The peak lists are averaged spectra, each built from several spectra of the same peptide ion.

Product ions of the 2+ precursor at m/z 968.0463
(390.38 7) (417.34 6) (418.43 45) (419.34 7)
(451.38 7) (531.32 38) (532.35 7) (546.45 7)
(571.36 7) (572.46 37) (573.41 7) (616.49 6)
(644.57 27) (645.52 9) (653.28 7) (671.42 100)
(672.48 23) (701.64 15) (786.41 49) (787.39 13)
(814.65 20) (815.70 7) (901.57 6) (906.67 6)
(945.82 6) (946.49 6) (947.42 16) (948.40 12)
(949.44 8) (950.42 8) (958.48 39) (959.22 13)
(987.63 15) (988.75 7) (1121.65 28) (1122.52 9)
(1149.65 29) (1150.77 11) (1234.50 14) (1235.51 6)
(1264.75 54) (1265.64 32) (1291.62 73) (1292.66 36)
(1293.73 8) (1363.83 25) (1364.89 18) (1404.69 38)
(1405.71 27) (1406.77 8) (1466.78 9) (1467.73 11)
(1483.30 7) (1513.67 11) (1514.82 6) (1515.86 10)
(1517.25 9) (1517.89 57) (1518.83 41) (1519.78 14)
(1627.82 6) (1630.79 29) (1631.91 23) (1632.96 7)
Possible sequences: {"(itraq8)-IIIGLYGDDVPAGTAR": "high, 99%"}
PTMs: an iTRAQ 8-plex tag on the N-terminus | Elemental formula: C80[13C]7H143N22[15N]O26 | Theoretical neutral mass: 1934.0780 Da | Source protein: Peptidyl-prolyl cis-trans isomerase CYP26-2, chloroplastic (CYP26-2, F4HTT6) | Residues: 108-123 | Stretches of unproven order: P11-R16
Assignments:
(390.38 7) [a1] (417.34 6) [unknown] (418.43 45) [b1] (419.34 7) [b1 13C]
(451.38 7) [y9++] (531.32 38) [b2] (532.35 7) [b2 13C] (546.45 7) [unknown]
(571.36 7) [unknown] (572.46 37) [y6] (573.41 7) [y6 13C] (616.49 6) [a3]
(644.57 27) [b3] (645.52 9) [b3 13C] (653.28 7) [y7-H2O] (671.42 100) [y7]
(672.48 23) [y7 13C] (701.64 15) [b4] (786.41 49) [y8] (787.39 13) [y8 13C]
(814.65 20) [b5] (815.70 7) [b5 13C] (901.57 6) [y9] (906.67 6) [unknown]
(945.82 6) [unknown] (946.49 6) [unknown] (947.42 16) [unknown] (948.40 12) [unknown]
(949.44 8) [unknown] (950.42 8) [unknown] (958.48 39) [y10] (959.22 13) [p-H2O++]
(987.63 15) [unknown] (988.75 7) [unknown] (1121.65 28) [y11] (1122.52 9) [y11 13C]
(1149.65 29) [b8] (1150.77 11) [b8 13C] (1234.50 14) [y12] (1235.51 6) [y12 13C]
(1264.75 54) [b9] (1265.64 32) [b9 13C] (1291.62 73) [y13] (1292.66 36) [y13 13C]
(1293.73 8) [unknown] (1363.83 25) [b10] (1364.89 18) [b10 13C] (1404.69 38) [y14]
(1405.71 27) [y14 13C] (1406.77 8) [unknown] (1466.78 9) [unknown] (1467.73 11) [unknown]
(1483.30 7) [unknown] (1513.67 11) [unknown] (1514.82 6) [unknown] (1515.86 10) [unknown]
(1517.25 9) [unknown] (1517.89 57) [y15] (1518.83 41) [y15 13C] (1519.78 14) [unknown]
(1627.82 6) [unknown] (1630.79 29) [unknown] (1631.91 23) [unknown] (1632.96 7) [unknown]

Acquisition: organism=Arabidopsis thaliana. MS/MS fragmentation: CID. Fragment tolerance: 0.5 m/z.